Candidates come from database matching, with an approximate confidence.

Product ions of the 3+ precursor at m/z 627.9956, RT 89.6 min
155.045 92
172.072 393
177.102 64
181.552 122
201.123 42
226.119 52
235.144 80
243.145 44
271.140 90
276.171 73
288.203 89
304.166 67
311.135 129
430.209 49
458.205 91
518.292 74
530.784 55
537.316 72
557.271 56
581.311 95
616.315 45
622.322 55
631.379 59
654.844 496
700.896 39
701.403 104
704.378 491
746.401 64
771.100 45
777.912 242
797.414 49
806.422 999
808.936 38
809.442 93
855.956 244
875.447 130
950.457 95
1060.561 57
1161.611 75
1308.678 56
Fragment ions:
  288.203 y_2 +IR
  518.292 y_4 +TE
  631.379 y_5 +L
  746.401 y_6 +D
  875.447 y_7 +E
  1060.561 y_8 +K(cam)
  530.784 y_8++
  1161.611 y_9 +T
  581.311 y_9++
  1308.678 y_10 +F
  654.844 y_10++
  704.378 y_11++ +V
  777.912 y_12++ +F
  806.422 y_13++ +G
  855.956 y_14++ +V
  172.072 b_2 +GN
  271.140 b_3 +V
  797.414 y_13-H2O++
  155.045 b_2-NH3
  311.135 b_4-NH3
  458.205 b_5-NH3
  557.271 b_6-NH3
  243.145 a_3
  622.322 precursor-NH3+++
  304.166 internal-VGF
Best candidate: GNVGFVFTK(cam)EDLTEIR (90%)
Mods: carbamidomethylation on K9
Mass error: +0.9 ppm
Bond coverage: 12 of 15
Protein match: Large ribosomal subunit protein uL10 (Rplp0, P14869)
Protein positions: 84-99
Precursor neutral mass: 1880.965 Da
Order not fixed by the main ion series: G1-N2, T13-E14, I15-R16

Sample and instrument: Sample origin: Mus musculus. Digestion of the proteins employed trypsin. MS instrument: LTQ Orbitrap Elite | fragmentation: HCD.